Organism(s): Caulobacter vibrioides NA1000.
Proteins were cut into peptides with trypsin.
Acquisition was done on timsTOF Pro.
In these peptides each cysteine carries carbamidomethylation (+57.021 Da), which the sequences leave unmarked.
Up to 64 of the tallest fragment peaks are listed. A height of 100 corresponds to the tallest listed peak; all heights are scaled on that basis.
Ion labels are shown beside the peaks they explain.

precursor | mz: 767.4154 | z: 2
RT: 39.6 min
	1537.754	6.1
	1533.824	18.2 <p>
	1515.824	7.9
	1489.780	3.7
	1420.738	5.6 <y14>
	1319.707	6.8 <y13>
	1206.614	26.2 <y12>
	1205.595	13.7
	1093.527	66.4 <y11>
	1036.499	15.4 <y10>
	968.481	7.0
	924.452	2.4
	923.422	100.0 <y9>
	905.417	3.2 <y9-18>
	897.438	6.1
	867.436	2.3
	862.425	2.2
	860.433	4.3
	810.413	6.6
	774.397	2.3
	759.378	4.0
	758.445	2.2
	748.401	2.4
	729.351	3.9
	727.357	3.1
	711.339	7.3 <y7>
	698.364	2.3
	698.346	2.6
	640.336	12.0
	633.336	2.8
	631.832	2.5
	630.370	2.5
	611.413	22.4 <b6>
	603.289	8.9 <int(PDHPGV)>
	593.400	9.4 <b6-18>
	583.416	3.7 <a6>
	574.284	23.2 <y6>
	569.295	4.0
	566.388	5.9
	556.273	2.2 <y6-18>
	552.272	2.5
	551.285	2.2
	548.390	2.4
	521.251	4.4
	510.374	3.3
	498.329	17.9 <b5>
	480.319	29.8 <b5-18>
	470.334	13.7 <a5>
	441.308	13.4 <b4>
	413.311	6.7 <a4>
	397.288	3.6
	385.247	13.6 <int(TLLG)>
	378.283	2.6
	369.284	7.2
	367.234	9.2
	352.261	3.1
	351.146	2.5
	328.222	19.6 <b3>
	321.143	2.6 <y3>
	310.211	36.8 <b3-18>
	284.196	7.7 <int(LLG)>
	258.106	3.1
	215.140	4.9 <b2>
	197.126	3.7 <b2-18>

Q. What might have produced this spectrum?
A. ITLLGLPDHPGVSSQ (prob. 0.99)

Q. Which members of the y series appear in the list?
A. y3, y6, y7, y9, y10, y11, y12, y13 and y14.

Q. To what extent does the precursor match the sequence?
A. The expected m/z is 767.4172, making the error -2.4 ppm.

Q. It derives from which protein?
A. Aspartokinase (CCNA_00886, A0A0H3C6R1), residues 273 to 287.

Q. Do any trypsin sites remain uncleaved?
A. It has none.